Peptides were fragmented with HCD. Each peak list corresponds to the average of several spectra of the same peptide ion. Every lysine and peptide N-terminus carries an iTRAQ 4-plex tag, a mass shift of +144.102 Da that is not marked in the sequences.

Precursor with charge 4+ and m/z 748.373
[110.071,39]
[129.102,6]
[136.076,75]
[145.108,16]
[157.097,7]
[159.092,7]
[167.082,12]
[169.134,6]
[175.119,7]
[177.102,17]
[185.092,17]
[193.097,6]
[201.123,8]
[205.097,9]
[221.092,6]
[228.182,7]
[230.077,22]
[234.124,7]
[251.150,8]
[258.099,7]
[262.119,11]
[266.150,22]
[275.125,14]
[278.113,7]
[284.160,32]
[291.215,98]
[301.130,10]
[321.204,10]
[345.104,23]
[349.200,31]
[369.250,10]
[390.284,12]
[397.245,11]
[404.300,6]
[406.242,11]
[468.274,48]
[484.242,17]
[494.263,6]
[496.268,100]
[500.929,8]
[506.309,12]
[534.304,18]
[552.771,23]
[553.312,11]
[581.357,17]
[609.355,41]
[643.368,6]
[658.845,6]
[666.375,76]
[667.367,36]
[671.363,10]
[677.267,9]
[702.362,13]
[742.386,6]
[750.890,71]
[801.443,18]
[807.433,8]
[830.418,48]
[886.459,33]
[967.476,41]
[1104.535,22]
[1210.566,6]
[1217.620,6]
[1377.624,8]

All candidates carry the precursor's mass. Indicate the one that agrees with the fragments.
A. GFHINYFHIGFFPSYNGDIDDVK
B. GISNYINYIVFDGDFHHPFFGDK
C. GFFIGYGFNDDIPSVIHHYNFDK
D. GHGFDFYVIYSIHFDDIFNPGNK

C, i.e. GFFIGYGFNDDIPSVIHHYNFDK.

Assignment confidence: confident
Fragment assignments: {"y1": 291.22, "y2": 406.24, "y3": 553.31, "y5": 830.42, "y6": 967.48, "y6++": 484.24, "y7": 1104.54, "y7++": 552.77, "y8": 1217.62, "y9++": 658.85, "y10++": 702.36, "y11++": 750.89, "y11+++": 500.93, "y12++": 807.43, "b2": 349.20, "b3": 496.27, "b4": 609.36, "b5": 666.38, "b7": 886.46, "b11": 1377.62, "a2": 321.20, "a3": 468.27, "a4": 581.36, "int(PS-CO)": 157.10, "int(PS-H2O)": 167.08, "int(GF-CO)": 177.10, "int(PS)": 185.09, "int(GY-CO)": 193.10, "int(GF)": 205.10, "int(GY)": 221.09, "int(ND)": 230.08, "int(FN-CO)": 234.12, "int(IH)": 251.15, "int(FN)": 262.12, "int(PSV-H2O)": 266.15, "int(HH)": 275.13, "int(YN)": 278.11, "int(PSV)": 284.16, "int(HY)": 301.13, "int(NDD)": 345.10, "int(IPSV)": 397.25, "int(PSVIH)": 534.30, "int(PSVIHH)": 671.36, "immonium H": 110.07, "immonium Y": 136.08, "whole tag": 145.11, "b5 13C": 667.37}